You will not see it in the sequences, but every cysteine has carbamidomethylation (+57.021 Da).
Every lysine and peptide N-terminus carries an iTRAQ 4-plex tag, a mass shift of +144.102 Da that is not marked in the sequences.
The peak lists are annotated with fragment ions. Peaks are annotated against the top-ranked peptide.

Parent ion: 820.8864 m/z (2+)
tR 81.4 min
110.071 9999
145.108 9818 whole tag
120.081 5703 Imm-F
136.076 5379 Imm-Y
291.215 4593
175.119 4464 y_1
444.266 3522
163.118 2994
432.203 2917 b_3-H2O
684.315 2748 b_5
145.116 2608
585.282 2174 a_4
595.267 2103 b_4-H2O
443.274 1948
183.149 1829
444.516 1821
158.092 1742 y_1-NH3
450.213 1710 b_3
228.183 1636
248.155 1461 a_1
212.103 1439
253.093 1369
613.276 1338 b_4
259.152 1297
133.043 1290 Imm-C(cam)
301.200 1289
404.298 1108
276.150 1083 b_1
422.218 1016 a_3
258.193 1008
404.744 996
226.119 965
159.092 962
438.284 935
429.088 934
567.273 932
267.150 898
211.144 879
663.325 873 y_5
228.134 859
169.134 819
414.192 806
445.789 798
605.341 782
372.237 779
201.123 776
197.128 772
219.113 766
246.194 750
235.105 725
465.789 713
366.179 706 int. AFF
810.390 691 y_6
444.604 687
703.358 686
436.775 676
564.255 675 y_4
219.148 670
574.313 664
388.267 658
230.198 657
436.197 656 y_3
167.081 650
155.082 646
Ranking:
- MSSYAFFVQTCR	0.99
Mods: only the fixed ones
Calculated mass: 1639.7609 Da
Intensity explained: 44%
Backbone bonds with an ion: 9 of 11

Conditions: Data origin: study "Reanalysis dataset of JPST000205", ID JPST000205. Sample origin: Homo sapiens. Experimental condition: strain: HCT116; material: cells; health: colorectal cancer; itraq mix: metastatic clone (116, 117) vs non-metastatic parent clone (114, 115). The proteins had been digested by trypsin. Measured on LTQ Orbitrap Velos.